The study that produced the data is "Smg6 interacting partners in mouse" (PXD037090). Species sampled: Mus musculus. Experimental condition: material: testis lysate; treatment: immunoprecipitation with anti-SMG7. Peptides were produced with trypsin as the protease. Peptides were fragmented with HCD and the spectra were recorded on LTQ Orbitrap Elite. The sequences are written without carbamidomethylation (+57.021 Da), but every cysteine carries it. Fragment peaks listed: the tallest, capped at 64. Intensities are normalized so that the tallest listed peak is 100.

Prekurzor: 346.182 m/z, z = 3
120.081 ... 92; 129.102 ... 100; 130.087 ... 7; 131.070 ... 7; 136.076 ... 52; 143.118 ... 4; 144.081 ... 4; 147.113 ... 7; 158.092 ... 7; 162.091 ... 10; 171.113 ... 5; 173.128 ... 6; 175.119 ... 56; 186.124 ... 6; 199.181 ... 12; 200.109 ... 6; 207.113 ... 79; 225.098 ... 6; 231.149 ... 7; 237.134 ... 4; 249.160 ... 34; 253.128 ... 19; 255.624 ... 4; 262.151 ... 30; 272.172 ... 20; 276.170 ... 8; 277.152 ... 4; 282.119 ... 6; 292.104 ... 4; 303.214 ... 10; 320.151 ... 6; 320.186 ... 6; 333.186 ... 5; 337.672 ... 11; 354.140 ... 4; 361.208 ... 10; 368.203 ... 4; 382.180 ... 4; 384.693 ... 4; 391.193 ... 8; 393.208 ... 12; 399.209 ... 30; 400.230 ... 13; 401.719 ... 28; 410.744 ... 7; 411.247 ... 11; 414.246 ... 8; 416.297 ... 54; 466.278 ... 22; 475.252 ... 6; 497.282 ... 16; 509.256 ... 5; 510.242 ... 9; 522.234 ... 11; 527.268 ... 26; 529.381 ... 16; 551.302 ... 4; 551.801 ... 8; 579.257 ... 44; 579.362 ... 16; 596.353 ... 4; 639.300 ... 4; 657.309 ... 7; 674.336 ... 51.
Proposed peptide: SFKFQHSR
Confidence: 0.99
Runners-up: none close
Monoisotopic mass: 1035.5250 Da | Matched intensity: 44% | Backbone bonds with an ion: 7 of 7 | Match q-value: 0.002 | Protein: RBR-type E3 ubiquitin transferase (1700001J11Rik, A0ABJ3HP09) | Species: Mus musculus | Order not shown by the fragments: none
Matched peaks: immonium F (120.081); y1-NH3 (158.092); y1 (175.119); y3^2+ (200.109); a2 (207.113); HS internal (225.098); y4-NH3^2+ (255.624); y2 (262.151); FK internal (276.170); y5^2+ (337.672); y3-NH3 (382.180); y6-NH3^2+ (393.208); y3 (399.209); y6^2+ (401.719); y7^2+ (475.252); y4-H2O (509.256); y4-NH3 (510.242); y4 (527.268); y5-NH3 (657.309); y5 (674.336)